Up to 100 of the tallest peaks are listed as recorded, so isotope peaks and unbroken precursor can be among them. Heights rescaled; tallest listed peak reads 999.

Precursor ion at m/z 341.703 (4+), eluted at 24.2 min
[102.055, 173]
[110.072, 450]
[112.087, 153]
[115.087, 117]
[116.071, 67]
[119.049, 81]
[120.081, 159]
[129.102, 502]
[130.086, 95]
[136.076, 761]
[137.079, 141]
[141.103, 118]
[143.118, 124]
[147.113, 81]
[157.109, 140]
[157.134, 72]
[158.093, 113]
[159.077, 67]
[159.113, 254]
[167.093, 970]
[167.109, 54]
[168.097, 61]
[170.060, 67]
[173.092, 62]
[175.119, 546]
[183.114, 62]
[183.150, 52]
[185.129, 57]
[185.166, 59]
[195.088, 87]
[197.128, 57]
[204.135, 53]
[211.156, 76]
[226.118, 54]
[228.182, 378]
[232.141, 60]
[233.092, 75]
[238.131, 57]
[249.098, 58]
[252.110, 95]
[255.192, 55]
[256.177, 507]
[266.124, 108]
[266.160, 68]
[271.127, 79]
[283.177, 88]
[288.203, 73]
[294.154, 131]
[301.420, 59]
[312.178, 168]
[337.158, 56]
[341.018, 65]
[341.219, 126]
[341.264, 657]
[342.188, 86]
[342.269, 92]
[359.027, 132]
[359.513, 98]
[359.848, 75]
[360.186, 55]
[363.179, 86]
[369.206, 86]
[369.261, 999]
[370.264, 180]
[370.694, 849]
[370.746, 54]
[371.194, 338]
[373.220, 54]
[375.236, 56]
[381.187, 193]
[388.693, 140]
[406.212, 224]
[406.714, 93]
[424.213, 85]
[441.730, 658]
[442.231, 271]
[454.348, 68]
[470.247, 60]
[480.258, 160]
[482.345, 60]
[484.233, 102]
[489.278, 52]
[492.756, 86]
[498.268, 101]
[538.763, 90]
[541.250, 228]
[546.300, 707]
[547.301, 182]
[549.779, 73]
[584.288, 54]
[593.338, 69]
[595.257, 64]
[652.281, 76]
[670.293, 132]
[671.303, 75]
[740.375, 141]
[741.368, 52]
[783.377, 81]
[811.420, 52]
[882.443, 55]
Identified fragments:
| m/z | ion |
|---|---|
| 175.12 | y1 +R |
| 288.20 | y2 +L |
| 375.24 | y3 +S |
| 489.28 | y4 +N |
| 546.30 | y5 +G |
| 740.38 | y6 +H[Carbamidomethyl] |
| 370.69 | y6 2+ |
| 811.42 | y7 +A |
| 406.21 | y7 2+ |
| 441.73 | y8 2+ +A |
| 498.27 | y9 2+ +I |
| 256.18 | b2 +RV |
| 369.26 | b3 +L |
| 482.35 | b4 +I |
| 157.11 | y1-H2O |
| 158.09 | y1-NH3 |
| 228.18 | a2 |
| 454.35 | a4 |
| 157.13 | internal IA-CO |
| 185.13 | internal IA |
| 238.13 | internal AH[Carbamidomethyl]-CO |
| 252.11 | internal H[Carbamidomethyl]G |
| 266.12 | internal AH[Carbamidomethyl] |
| 110.07 | H immonium |
| 112.09 | R-NH3 immonium |
| 370.26 | b3 M+1 |
| 371.19 | y6 2+ M+1 |
| 406.71 | y7 2+ M+1 |
| 442.23 | y8 2+ M+1 |
| 547.30 | y5 M+1 |
Peptide call: RVLIAAH[Carbamidomethyl]GNSLR (fair, 75%); alternatively anything else (speculative, 25%)

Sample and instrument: The analysed material came from Equus caballus. Embryo samples concentrated on 10K Amicon filters, short SDS-PAGE, in-gel reduction, alkylation, LysC and trypsin digestion; nano-LC on a 50 cm C18 EasySpray column coupled to a Q Exactive HF-X, data-dependent acquisition, MaxQuant analysis. Sample conditions: material: embryo (conceptus). The digest was prepared with trypsin. Spectra were acquired by HCD fragmentation.